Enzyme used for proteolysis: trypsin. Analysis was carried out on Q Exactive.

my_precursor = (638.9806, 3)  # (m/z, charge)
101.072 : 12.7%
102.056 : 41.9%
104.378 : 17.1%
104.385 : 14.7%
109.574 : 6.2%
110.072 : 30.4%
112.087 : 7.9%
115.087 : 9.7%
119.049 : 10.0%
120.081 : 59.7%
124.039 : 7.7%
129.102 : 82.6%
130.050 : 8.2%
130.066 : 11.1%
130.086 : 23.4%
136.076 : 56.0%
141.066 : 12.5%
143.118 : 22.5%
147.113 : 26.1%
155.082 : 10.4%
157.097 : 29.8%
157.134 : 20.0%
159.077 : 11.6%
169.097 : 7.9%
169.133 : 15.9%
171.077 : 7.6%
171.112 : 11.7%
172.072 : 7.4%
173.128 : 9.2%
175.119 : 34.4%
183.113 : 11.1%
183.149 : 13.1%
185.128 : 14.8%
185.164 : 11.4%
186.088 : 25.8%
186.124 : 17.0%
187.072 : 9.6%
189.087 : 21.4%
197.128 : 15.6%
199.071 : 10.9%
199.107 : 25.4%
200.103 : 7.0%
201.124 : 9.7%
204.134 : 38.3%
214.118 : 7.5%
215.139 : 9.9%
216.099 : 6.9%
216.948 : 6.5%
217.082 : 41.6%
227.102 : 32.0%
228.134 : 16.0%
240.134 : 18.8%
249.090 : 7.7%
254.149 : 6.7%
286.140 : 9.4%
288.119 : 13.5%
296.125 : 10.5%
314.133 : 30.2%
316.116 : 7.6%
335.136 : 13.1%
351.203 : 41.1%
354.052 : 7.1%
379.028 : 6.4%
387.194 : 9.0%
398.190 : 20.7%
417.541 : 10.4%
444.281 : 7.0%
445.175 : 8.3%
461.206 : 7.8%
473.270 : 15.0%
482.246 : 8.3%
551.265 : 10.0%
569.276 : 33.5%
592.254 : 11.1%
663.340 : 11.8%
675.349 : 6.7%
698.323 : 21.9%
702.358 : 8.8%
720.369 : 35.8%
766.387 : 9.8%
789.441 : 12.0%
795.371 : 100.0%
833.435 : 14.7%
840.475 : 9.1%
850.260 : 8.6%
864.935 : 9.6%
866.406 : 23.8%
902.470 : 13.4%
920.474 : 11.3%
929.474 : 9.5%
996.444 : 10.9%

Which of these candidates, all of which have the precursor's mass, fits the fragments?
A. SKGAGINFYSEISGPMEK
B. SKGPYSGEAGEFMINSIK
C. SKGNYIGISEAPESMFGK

C, that is, SKGNYIGISEAPESMFGK. Count of matched b and y ions: 1 for A, 1 for B and 14 for C.

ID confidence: secure
Fragment assignments: 147.113 = y1+ | 204.134 = y2+ | 351.203 = y3+ | 482.246 = y4+ | 569.276 = y5+ | 698.323 = y6+ | 795.371 = y7+ | 398.190 = y7++ | 866.406 = y8+ | 387.194 = b4+ | 663.340 = b6+ | 720.369 = b7+ | 833.435 = b8+ | 920.474 = b9+ | 129.102 = y1-H2O+ | 130.086 = y1-NH3+ | 186.124 = y2-H2O+ | 551.265 = y5-H2O+ | 199.107 = b2-NH3+ | 702.358 = b7-H2O+ | 902.470 = b9-H2O+ | 288.119 = int SEA | 296.125 = int PES-H2O | 314.133 = int PES | 335.136 = int GNY | 445.175 = int PESM | 102.056 = immonium E | 120.081 = immonium F | 136.076 = immonium Y